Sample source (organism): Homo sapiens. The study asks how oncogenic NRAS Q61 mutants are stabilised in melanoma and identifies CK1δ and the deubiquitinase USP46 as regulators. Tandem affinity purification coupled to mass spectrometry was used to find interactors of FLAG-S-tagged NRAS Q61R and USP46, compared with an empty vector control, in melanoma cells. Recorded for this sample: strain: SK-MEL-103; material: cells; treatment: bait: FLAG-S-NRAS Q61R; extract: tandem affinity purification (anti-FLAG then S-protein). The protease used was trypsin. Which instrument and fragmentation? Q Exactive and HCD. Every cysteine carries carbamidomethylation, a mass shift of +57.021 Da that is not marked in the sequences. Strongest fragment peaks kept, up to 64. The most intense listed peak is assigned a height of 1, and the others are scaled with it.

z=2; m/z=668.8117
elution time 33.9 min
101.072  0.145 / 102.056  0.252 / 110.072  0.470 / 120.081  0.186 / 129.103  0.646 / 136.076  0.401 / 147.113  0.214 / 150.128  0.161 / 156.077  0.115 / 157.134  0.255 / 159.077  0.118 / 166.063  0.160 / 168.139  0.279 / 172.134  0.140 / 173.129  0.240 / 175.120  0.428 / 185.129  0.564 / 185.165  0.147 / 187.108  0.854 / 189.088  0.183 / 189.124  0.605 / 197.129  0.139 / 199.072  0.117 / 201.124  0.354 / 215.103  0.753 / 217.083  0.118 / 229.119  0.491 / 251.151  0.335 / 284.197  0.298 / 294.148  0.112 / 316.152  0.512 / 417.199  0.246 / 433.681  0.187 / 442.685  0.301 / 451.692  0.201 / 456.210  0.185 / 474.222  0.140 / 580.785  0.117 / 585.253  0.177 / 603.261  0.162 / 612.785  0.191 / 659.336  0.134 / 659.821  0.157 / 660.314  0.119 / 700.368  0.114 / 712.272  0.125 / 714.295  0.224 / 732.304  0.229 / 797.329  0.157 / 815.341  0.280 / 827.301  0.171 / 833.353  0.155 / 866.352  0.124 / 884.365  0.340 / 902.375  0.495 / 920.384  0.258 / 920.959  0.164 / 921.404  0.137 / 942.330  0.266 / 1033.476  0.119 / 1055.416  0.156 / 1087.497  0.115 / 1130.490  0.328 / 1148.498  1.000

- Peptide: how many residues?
  12 residues.

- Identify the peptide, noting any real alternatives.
  1) ESKEEETSIDVA [very strong, 99%]

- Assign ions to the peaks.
  a(1) 102.056, a(2) 189.088, y(2) 189.124, b(2)-H2O 199.072, b(2) 217.083, SID internal 316.152, TSID internal 417.199, b(8)-H2O^2+ 451.692, b(4)-H2O 456.210, b(4) 474.222, b(5)-H2O 585.253, b(5) 603.261, b(6)-H2O 714.295, b(6) 732.304, b(7)-H2O 815.341, b(7) 833.353, b(8)-H2O 902.375, b(8) 920.384, b(9) 1033.476, b(10)-H2O 1130.490, b(10) 1148.498

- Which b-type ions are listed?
  b2, b4, b5, b6, b7, b8, b9 and b10.

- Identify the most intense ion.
  m/z 1148.498 = b(10); the first 10 residues (ESKEEETSID), charge 1+.

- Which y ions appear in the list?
  y2.